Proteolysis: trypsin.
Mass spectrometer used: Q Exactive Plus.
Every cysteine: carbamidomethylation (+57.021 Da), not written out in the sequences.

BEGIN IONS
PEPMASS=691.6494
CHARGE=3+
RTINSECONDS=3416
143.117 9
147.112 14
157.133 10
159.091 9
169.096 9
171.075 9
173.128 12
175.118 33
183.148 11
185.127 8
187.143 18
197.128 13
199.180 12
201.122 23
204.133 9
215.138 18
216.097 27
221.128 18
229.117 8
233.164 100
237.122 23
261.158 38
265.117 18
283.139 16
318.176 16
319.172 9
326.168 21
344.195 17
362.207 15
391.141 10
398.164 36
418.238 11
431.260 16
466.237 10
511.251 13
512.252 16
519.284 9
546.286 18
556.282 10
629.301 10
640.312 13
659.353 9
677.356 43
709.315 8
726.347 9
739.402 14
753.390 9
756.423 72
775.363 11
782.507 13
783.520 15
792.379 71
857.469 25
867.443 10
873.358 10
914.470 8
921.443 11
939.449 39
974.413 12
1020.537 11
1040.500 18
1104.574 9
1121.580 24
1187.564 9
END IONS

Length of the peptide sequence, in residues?
It contains 19 residues.

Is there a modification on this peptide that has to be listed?
Yes; deamidation on N12.

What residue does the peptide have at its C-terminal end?
Residue: arginine (R).

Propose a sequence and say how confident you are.
TNPANDICFTFN[Deamidated]GTTSGVR, probability 99%

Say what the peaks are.
175.118: y1
418.238: y4
519.284: y5
677.356: y7
792.379: y8
939.449: y9
1040.500: y10
1187.564: y11
216.097: b2
775.363: y8-NH3
921.443: y9-H2O
709.315: b7-NH3
283.139: internal-NPA
398.164: internal-PAND
511.251: internal-PANDI